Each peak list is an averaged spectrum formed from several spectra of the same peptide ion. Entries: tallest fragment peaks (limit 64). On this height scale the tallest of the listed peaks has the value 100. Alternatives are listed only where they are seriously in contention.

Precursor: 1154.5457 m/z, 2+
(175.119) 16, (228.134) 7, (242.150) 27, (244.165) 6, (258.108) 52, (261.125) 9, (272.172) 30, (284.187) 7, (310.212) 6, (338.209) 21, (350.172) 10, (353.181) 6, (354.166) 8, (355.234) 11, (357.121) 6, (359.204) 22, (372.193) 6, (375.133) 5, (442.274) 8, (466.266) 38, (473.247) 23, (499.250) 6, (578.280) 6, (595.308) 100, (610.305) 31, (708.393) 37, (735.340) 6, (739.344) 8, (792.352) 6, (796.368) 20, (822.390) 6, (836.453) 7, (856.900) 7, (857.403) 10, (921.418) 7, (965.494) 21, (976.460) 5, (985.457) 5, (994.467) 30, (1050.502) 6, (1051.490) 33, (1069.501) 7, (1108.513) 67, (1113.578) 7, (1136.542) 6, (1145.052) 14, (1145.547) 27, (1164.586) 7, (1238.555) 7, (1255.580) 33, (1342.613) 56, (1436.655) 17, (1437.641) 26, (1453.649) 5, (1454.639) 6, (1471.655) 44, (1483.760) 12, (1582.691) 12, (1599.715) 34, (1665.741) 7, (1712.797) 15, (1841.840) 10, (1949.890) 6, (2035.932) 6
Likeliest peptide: Q(-17.03)LLQ(+0.98)ELQESFGGPTGEHNSPR - almost certain, 98%
Chemical formula: C99H150N28O36
Explained intensity: 61%
Species: Escherichia coli
Order not shown by the fragments: Q1-L3, P13-T14
Assignments:
175.119: y1
242.150: internal-LQ
258.108: internal-QE
272.172: y2
310.212: a3
338.209: b3
359.204: y3
473.247: y4
578.280: b5-H2O
610.305: y5
739.344: y6
796.368: y7
856.900: y16++
857.403: y16++ isotope
921.418: y17++
976.460: y9-H2O
994.467: y9
1051.490: y10
1108.513: y11
1145.547: prec-H2O++
1238.555: y12-NH3
1255.580: y12
1342.613: y13
1453.649: y14-H2O
1454.639: y14-NH3
1471.655: y14
1582.691: y15-NH3
1599.715: y15
1712.797: y16
1841.840: y17
1949.890: b18

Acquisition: The sample derives from Escherichia coli. The data were collected using HCD fragmentation.